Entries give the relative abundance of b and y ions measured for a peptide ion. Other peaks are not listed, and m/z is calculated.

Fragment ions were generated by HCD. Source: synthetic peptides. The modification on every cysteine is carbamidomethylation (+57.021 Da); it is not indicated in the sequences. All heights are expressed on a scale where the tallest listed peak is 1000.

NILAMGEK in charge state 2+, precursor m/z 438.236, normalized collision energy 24
- 147.113/20 (y1)
- 228.134/240 (b2)
- 324.673/10 (y6(2+))
- 333.177/70 (y3)
- 341.218/40 (b3)
- 381.215/10 (y7(2+))
- 464.217/80 (y4)
- 535.254/250 (y5)
- 648.339/1000 (y6)
- 761.423/20 (y7)

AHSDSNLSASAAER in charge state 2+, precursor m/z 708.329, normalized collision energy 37
- 175.119/190 (y1)
- 209.103/1000 (b2)
- 296.135/120 (b3)
- 304.162/20 (y2)
- 375.199/30 (y3)
- 411.162/40 (b4)
- 446.236/30 (y4)
- 498.194/20 (b5)
- 533.268/60 (y5)
- 604.305/90 (y6)
- 612.237/30 (b6)
- 672.811/90 (y13(2+))
- 691.337/290 (y7)
- 725.321/30 (b7)
- 804.421/110 (y8)
- 918.464/90 (y9)
- 1005.496/290 (y10)
- 1120.523/200 (y11)
- 1207.555/620 (y12)

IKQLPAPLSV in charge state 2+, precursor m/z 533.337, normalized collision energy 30
- 118.086/230 (y1)
- 205.118/1000 (y2)
- 242.186/170 (b2)
- 318.202/100 (y3)
- 326.213/30 (b6(2+))
- 370.245/220 (b3)
- 374.739/380 (b7(2+))
- 415.255/730 (y4)
- 431.281/40 (b8(2+))
- 474.797/40 (b9(2+))
- 483.329/410 (b4)
- 486.292/110 (y5)
- 580.382/70 (b5)
- 583.345/490 (y6)
- 651.419/400 (b6)
- 696.429/50 (y7)
- 748.472/80 (b7)
- 824.488/10 (y8)
- 861.556/330 (b8)
- 948.588/90 (b9)
- 952.583/40 (y9)

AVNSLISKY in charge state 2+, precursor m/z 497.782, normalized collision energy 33
- 171.113/780 (b2)
- 182.081/320 (y1)
- 285.156/190 (b3)
- 310.176/630 (y2)
- 372.188/110 (b4)
- 397.208/1000 (y3)
- 485.272/40 (b5)
- 510.292/610 (y4)
- 623.376/240 (y5)
- 710.408/330 (y6)
- 824.451/860 (y7)
- 923.520/40 (y8)

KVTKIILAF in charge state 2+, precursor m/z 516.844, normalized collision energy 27
- 166.086/1000 (y1)
- 228.171/140 (b2)
- 237.123/880 (y2)
- 329.218/150 (b3)
- 342.244/80 (b6(2+))
- 350.207/110 (y3)
- 398.786/170 (b7(2+))
- 434.305/560 (b8(2+))
- 457.313/80 (b4)
- 463.292/60 (y4)
- 570.397/230 (b5)
- 683.481/470 (b6)
- 704.471/50 (y6)
- 796.565/770 (b7)
- 867.603/560 (b8)
- 904.587/360 (y8)

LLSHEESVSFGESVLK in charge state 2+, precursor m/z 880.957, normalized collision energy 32
- 147.113/750 (y1)
- 227.175/214 (b2)
- 260.197/1000 (y2)
- 359.265/107 (y3)
- 446.297/428 (y4)
- 451.266/393 (b4)
- 580.309/679 (b5)
- 632.361/393 (y6)
- 658.312/107 (b12(2+))
- 709.352/357 (b6)
- 724.357/786 (y13(2+))
- 767.873/679 (y14(2+))
- 779.430/250 (y7)
- 796.384/214 (b7)
- 866.462/643 (y8)
- 895.452/357 (b8)
- 1052.562/571 (y10)
- 1181.605/714 (y11)
- 1186.574/107 (b11)
- 1310.647/821 (y12)
- 1501.717/107 (b14)

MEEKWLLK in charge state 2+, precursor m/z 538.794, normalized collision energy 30
- 147.113/1000 (y1)
- 260.197/540 (y2)
- 261.090/940 (b2)
- 344.231/30 (y5(2+))
- 373.281/240 (y3)
- 390.133/200 (b3)
- 408.753/180 (y6(2+))
- 409.199/40 (b6(2+))
- 465.741/20 (b7(2+))
- 473.274/250 (y7(2+))
- 518.228/130 (b4)
- 559.360/410 (y4)
- 687.455/320 (y5)
- 704.307/160 (b5)
- 816.498/940 (y6)
- 817.391/240 (b6)
- 930.475/210 (b7)
- 945.540/610 (y7)

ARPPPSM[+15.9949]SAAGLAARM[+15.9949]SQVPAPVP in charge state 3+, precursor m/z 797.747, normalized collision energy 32
- 116.071/500 (y1)
- 215.139/20 (y2)
- 228.146/80 (b2)
- 312.192/210 (y3)
- 383.229/20 (y4)
- 420.705/20 (b8(2+))
- 456.224/70 (b9(2+))
- 480.282/170 (y5)
- 491.742/50 (b10(2+))
- 520.253/50 (b11(2+))
- 576.795/70 (b12(2+))
- 579.350/20 (y6)
- 612.314/70 (b13(2+))
- 647.832/20 (b14(2+))
- 725.883/40 (b15(2+))
- 799.401/30 (b16(2+))
- 840.403/10 (b8)
- 842.917/70 (b17(2+))
- 893.453/30 (y18(2+))
- 906.946/340 (b18(2+))
- 956.480/1000 (b19(2+))
- 982.477/20 (b10)
- 1005.006/20 (b20(2+))
- 1039.499/40 (b11)
- 1040.525/820 (b21(2+))
- 1138.586/220 (b23(2+))

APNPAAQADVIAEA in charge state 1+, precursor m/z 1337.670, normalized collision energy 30
- 380.193/310 (b4)
- 451.230/890 (b5)
- 522.267/550 (b6)
- 650.326/1000 (b7)
- 721.363/380 (b8)
- 836.390/840 (b9)
- 935.458/930 (b10)
- 1048.542/570 (b11)
- 1119.579/320 (b12)

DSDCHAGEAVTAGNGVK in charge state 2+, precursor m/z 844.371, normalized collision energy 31
- 147.113/281 (y1)
- 203.066/47 (b2)
- 246.181/94 (y2)
- 303.203/266 (y3)
- 318.093/94 (b3)
- 417.246/141 (y4)
- 472.164/47 (b9(2+))
- 474.267/438 (y5)
- 478.124/78 (b4)
- 545.304/328 (y6)
- 605.812/266 (y13(2+))
- 615.183/562 (b5)
- 646.352/469 (y7)
- 685.828/328 (y14(2+))
- 686.220/562 (b6)
- 721.784/188 (b15(2+))
- 745.420/219 (y8)
- 786.857/172 (y16(2+))
- 816.457/344 (y9)
- 872.284/359 (b8)
- 943.321/406 (b9)
- 945.500/109 (y10)
- 1002.521/1000 (y11)
- 1042.389/359 (b10)
- 1073.559/766 (y12)
- 1143.437/109 (b11)
- 1210.617/156 (y13)
- 1214.474/78 (b12)
- 1271.496/94 (b13)
- 1385.539/47 (b14)
- 1442.560/62 (b15)
- 1541.629/47 (b16)